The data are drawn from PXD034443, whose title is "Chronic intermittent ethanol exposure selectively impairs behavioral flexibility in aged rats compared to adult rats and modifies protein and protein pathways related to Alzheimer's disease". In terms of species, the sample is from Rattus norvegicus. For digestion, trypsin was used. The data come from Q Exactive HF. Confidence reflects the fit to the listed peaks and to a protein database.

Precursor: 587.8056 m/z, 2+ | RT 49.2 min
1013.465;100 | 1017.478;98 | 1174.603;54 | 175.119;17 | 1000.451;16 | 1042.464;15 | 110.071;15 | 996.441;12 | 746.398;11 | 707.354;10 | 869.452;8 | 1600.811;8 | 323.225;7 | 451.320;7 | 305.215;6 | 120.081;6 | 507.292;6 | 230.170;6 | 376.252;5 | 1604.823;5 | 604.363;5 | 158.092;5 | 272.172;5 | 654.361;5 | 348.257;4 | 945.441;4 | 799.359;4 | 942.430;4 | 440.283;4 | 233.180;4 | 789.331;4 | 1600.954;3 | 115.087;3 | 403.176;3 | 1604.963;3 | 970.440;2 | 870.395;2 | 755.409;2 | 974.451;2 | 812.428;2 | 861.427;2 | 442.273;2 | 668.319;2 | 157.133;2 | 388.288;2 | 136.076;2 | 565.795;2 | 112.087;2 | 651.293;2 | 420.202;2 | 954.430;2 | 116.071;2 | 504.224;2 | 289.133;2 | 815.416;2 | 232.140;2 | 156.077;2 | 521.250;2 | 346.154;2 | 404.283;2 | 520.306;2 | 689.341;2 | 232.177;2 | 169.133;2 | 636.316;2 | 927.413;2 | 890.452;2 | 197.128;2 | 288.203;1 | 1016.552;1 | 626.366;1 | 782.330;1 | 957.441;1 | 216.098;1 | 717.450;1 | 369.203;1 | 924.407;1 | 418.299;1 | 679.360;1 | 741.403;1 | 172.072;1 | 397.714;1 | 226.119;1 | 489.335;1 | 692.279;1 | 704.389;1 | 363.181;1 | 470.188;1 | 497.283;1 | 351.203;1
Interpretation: (+304.21)-AMFTGGMR
Confidence: 0.99
Formula: C44[13C]7H84N12[15N]2O13S2
Calculated mass: 1173.5959 Da
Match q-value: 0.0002
Protein match: Kelch-like family member 26 (Klhl26, A0ABK0LIM8)
Protein positions: 116-123
Organism: Rattus norvegicus
Measured neutral mass: 1173.597 Da
Fragment annotation: immonium R-17 (112.087); immonium F (120.081); y1-17 (158.092); y1 (175.119); y2-17 (289.133); whole tag (305.215); y3-17 (346.154); a1 (348.257); y3 (363.181); b1 (376.252); y4-17 (403.176); y4 (420.202); y5-17 (504.224); b2 (507.292); y5 (521.250); a3 (626.366); y6-17 (651.293); b3 (654.361); y6 (668.319); b4 (755.409); y7-17 (782.330); y7 (799.359); b5 (812.428); b6 (869.452); p (1174.603)